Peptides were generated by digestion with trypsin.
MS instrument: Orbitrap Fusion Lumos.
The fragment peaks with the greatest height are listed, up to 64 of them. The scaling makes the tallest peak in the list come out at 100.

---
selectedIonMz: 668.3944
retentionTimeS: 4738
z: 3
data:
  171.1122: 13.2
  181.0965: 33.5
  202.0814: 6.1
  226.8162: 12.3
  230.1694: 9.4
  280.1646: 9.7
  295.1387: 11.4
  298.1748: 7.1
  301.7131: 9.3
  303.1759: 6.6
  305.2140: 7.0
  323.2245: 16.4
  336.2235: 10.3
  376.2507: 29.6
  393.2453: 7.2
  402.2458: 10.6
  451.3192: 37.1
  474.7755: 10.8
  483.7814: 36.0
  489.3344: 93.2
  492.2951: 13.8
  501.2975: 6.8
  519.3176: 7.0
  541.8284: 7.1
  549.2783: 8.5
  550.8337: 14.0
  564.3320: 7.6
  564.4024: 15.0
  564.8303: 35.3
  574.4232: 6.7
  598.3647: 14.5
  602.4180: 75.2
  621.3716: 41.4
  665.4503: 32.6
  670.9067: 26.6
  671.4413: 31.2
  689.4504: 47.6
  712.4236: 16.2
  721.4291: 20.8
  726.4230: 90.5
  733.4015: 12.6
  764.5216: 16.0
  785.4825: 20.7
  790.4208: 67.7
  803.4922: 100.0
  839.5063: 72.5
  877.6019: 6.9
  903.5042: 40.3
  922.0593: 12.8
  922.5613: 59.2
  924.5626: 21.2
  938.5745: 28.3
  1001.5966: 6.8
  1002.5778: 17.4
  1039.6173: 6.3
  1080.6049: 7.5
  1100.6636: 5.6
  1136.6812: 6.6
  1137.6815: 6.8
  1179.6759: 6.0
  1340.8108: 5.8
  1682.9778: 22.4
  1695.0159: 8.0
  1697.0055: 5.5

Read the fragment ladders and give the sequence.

Neutral precursor mass: 2002.161 Da, from m/z 668.3944 at charge 3+.

Here is the y series, read from the C-terminus and starting from water plus a proton (19.018):
y2 303.1759: +284.1581 = possibly Q + R (order not shown)
y3 402.2458: +99.0699 = V
y4 549.2783: +147.0325 = M(+15.99)
y6 733.4015: +184.1232 = possibly A + L/I (order not shown)
y7 790.4208: +57.0193 = G
y8 903.5042: +113.0834 = L/I
y9 1002.5778: +99.0736 = V
Spacing between the final y ion and MH+: 1000.59 = a stretch of undetermined residues

b ladder, read from the N-terminal end, beginning with a proton (1.007):
b1 376.2507: +375.2434 = A with the terminal +304.21
b2 489.3344: +113.0837 = L/I
b3 602.4180: +113.0836 = L/I
b4 689.4504: +87.0324 = S
b5 803.4922: +114.0418 = N
b7 1001.5966: +198.1044 = possibly P + T (order not shown)
b8 1100.6636: +99.0670 = V

Partial sequence: [+304.2071]-ALLSN[198.1044 Da]VLG[184.1232 Da]M[+15.9949]V[284.1581 Da]. Read L as L or I.

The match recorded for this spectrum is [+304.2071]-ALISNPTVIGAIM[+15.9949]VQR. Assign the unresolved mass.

- PT: calculated 198.100, observed 198.1044
- AI: calculated 184.121, observed 184.1232
- QR: calculated 284.160, observed 284.1581
Whole peptide: calculated 2002.157 Da, measured 2002.161.

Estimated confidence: 99%
Ions assigned: 171.1122 int(IG), 202.0814 int(SN), 280.1646 int(PTV-H2O), 298.1748 int(PTV), 303.1759 y2, 305.2140 whole tag, 376.2507 b1, 402.2458 y3, 489.3344 b2, 549.2783 y4, 574.4232 a3, 598.3647 y5-CH4SO, 602.4180 b3, 671.4413 b4-H2O, 689.4504 b4, 726.4230 y7-CH4SO, 733.4015 y6, 785.4825 b5-H2O, 790.4208 y7, 803.4922 b5, 839.5063 y8-CH4SO, 903.5042 y8, 938.5745 y9-CH4SO, 1001.5966 b7, 1002.5778 y9, 1039.6173 y10-CH4SO, 1100.6636 b8, 1136.6812 y11-CH4SO, 1137.6815 y11-CH4SO+i, 1682.9778 b14-H2O